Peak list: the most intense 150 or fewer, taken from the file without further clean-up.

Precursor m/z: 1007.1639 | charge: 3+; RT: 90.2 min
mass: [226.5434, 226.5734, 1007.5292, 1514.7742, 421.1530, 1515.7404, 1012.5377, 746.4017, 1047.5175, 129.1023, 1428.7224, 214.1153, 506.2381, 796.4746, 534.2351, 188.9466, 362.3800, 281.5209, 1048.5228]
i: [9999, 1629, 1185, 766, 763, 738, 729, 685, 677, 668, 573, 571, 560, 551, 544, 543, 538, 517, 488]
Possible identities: {"VPC(cam)YLLSVDVMDISGETQTDISHNVVK": 0.60}
Ions assigned: y1-H2O at 129.1023; b6 at 746.4017; y7 at 796.4746; y9 at 1012.5377; b9 at 1047.5175; b9 iso1 at 1048.5228; y14 at 1514.7742

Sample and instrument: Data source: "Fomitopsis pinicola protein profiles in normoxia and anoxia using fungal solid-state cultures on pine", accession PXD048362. The sample material stems from Fomitopsis pinicola. The digest was prepared with trypsin. Note that the instrument was Orbitrap Exploris 480.